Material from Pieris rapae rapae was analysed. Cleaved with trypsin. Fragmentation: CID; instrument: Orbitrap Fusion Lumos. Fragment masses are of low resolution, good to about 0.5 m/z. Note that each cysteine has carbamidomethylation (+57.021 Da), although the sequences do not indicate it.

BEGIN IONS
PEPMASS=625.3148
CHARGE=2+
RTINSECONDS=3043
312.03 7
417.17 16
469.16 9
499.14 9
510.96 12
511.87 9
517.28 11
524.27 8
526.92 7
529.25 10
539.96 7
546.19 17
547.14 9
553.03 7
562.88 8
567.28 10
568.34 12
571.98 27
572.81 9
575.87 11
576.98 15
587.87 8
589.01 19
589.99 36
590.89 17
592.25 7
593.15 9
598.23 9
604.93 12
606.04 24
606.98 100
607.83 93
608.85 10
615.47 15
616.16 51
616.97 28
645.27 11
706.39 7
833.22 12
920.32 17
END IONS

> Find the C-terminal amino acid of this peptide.
The residue is lysine (K).

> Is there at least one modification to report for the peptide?
The answer is no.

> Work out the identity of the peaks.
| m/z | ion |
|---|---|
| 546.19 | y5+ |
| 645.27 | y6+ |
| 920.32 | y9+ |
| 517.28 | y10++ |
| 529.25 | y5-NH3+ |
| 312.03 | b3-H2O+ |
| 417.17 | y4+ or b4+ |
| 833.22 | b8+ or y8+ |
| 616.16 | p-H2O++ |
| 547.14 | y5+ M+1 |

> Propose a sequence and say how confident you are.
DTLSSTVEAAQK
How sure: 99%

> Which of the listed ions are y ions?
y5, y6, y9 and y10.

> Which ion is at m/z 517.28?
The ion observed at m/z 517.28 is y10++. It represents the last 10 residues (LSSTVEAAQK), charge 2+.